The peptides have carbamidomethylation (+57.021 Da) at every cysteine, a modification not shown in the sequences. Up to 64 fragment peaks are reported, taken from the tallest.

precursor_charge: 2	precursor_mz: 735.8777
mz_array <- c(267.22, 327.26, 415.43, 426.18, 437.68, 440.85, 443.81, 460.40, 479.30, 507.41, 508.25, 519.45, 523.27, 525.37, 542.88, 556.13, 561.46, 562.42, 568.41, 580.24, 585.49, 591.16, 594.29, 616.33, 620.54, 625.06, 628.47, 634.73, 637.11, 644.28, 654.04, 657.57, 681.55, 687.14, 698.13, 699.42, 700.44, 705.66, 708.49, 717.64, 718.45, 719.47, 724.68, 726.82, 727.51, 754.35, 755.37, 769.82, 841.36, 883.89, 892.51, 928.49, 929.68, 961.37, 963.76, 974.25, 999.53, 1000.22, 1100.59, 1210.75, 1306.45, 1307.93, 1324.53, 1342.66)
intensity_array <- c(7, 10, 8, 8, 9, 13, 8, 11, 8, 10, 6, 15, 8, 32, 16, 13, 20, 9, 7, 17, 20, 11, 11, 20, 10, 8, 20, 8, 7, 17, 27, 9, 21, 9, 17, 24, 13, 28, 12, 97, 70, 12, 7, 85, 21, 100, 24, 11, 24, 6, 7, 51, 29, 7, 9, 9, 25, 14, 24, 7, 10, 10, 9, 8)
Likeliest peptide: VGTLTASSPPYSYK
Est. probability: 99%
Close rivals: n/a
Theoretical neutral mass: 1469.7402 Da
Share of listed intensity explained: 45%
Bond coverage: 6 of 13
Precursor neutral mass: 1469.741 Da
Peptide ends: one end was not made by the enzyme
Order not fixed by the main ion series: V1-L4, P9-Y13
Marked peaks:
| m/z | ion |
|---|---|
| 525.37 | b6-H2O |
| 699.42 | b8-H2O |
| 700.44 | b8-H2O M+1 |
| 717.64 | b8 |
| 726.82 | precursor-H2O 2+ |
| 754.35 | y6 |
| 755.37 | y6 M+1 |
| 841.36 | y7 |
| 928.49 | y8 |
| 929.68 | y8 M+1 |
| 999.53 | y9 |
| 1100.59 | y10 |
| 1324.53 | b13 |

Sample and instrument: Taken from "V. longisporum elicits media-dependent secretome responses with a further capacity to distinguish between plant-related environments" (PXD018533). The sample analysed here came from Verticillium longisporum. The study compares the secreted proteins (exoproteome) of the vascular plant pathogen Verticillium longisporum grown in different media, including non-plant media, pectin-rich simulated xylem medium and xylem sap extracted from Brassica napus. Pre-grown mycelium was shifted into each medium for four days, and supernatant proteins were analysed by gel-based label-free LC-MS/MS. Conditions of this sample: strain: Vl43; material: culture supernatant (exoproteome); medium: simulated xylem medium; time: 4 days in test medium after 4 days pre-culture. Enzymatic digestion was performed using trypsin. Instrument = LTQ Orbitrap Velos; fragmentation = CID. Low-resolution MS/MS; allow 0.5 m/z on fragment masses.